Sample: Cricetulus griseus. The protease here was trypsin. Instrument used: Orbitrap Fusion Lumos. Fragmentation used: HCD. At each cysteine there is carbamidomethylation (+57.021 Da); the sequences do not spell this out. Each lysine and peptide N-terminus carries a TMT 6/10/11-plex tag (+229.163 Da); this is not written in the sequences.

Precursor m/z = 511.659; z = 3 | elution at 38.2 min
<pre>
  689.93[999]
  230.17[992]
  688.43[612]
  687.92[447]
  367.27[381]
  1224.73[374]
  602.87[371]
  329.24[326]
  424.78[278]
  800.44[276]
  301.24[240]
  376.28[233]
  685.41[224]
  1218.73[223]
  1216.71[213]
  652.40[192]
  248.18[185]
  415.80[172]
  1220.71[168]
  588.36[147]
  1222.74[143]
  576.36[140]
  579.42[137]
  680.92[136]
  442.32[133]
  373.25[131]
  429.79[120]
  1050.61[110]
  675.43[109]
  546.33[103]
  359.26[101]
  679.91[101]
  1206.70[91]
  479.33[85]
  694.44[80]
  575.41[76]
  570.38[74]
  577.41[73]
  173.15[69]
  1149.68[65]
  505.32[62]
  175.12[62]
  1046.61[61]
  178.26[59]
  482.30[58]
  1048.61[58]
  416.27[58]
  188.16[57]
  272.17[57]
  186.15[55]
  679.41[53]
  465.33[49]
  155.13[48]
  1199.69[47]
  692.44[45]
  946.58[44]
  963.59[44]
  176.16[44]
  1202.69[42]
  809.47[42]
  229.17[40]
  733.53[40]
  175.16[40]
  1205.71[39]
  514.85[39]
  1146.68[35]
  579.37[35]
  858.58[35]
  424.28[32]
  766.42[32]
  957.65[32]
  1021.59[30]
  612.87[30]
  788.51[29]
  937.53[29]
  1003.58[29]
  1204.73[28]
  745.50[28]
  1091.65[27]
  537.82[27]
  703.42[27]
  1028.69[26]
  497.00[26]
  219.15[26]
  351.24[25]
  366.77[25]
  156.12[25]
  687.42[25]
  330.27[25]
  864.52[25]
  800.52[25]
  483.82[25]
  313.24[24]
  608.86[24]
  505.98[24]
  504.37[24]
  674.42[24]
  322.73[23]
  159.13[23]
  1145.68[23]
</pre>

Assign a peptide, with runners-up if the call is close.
{"VLQDDKK": "99%"}

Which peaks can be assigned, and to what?
230.17 cleaved tag, 301.24 a(1), 329.24 b(1), 367.27 y(2)++, 376.28 y(1), 416.27 y(3)-NH3++, 424.78 y(3)++, 442.32 b(2), 482.30 y(4)++, 505.98 precursor-NH3+++, 537.82 y(5)-NH3++, 546.33 y(5)++, 570.38 b(3), 602.87 y(6)++, 685.41 b(4), 733.53 y(2), 800.44 b(5), 963.59 y(4), 1091.65 y(5), 1204.73 y(6)